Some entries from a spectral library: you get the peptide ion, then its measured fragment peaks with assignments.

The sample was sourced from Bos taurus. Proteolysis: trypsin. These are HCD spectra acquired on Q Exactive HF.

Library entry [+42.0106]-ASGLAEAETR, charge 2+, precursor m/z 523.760
BEGIN PEAKS
- mz:143.117 int:114
- mz:147.113 int:261
- mz:158.092 int:182 y1-NH3
- mz:173.093 int:126 a2
- mz:175.119 int:516 y1
- mz:175.134 int:105
- mz:183.077 int:171 b2-H2O
- mz:197.128 int:159
- mz:198.086 int:110
- mz:201.087 int:125 b2
- mz:203.103 int:152
- mz:215.138 int:150
- mz:240.097 int:378 b3-H2O
- mz:258.107 int:363 b3
- mz:258.142 int:120 internal-SGL
- mz:276.162 int:136 y2
- mz:304.125 int:536
- mz:305.160 int:108
- mz:322.186 int:348
- mz:323.818 int:117
- mz:338.929 int:102
- mz:371.195 int:133 b4
- mz:450.246 int:388
- mz:457.240 int:129
- mz:459.267 int:227
- mz:476.242 int:185 y4
- mz:585.301 int:272
- mz:597.313 int:999
- mz:605.287 int:233 y5
- mz:654.319 int:290
- mz:672.322 int:220
- mz:676.322 int:409 y6
- mz:708.331 int:120
- mz:726.352 int:608
- mz:827.402 int:407
- mz:867.435 int:119
END PEAKS
Assignment confidence: very strong, 99%

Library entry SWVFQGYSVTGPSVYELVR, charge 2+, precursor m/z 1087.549
BEGIN PEAKS
- mz:159.113 int:164
- mz:175.119 int:102 y1
- mz:187.108 int:174
- mz:199.108 int:109
- mz:204.134 int:158
- mz:211.145 int:140
- mz:213.087 int:122
- mz:216.076 int:343
- mz:216.102 int:506
- mz:230.114 int:357
- mz:244.093 int:92
- mz:246.124 int:125 a2
- mz:273.120 int:129
- mz:274.119 int:473 b2
- mz:276.135 int:180
- mz:294.180 int:89
- mz:304.101 int:177
- mz:304.142 int:124
- mz:312.192 int:788
- mz:326.171 int:88
- mz:358.173 int:272
- mz:373.187 int:320 b3
- mz:374.238 int:154
- mz:383.267 int:252
- mz:393.251 int:97
- mz:411.260 int:487
- mz:441.203 int:92
- mz:475.289 int:197
- mz:505.245 int:186
- mz:628.303 int:999
- mz:661.355 int:393 y5-H2O
- mz:679.379 int:120 y5
- mz:683.329 int:96
- mz:757.350 int:416
- mz:760.426 int:140 y6-H2O
- mz:870.436 int:323
- mz:882.923 int:154
- mz:920.445 int:230
- mz:962.512 int:173 y8
- mz:1019.559 int:315 y9
- mz:1033.530 int:265
- mz:1034.534 int:291
- mz:1070.533 int:95
- mz:1120.596 int:469 y10
- mz:1157.588 int:135
- mz:1214.488 int:119
- mz:1219.660 int:163 y11
- mz:1244.614 int:156
- mz:1245.602 int:92
- mz:1261.659 int:176
- mz:1306.689 int:300 y12
- mz:1374.645 int:105
- mz:1407.717 int:95
- mz:1461.771 int:90
- mz:1469.745 int:108 y13
- mz:1502.696 int:125
- mz:1526.769 int:364 y14
- mz:1568.748 int:229
- mz:1616.766 int:105
- mz:1715.863 int:96
- mz:1764.846 int:939
- mz:1765.818 int:295
- mz:1772.848 int:148
- mz:1941.930 int:99
END PEAKS
Assignment confidence: very strong, 99%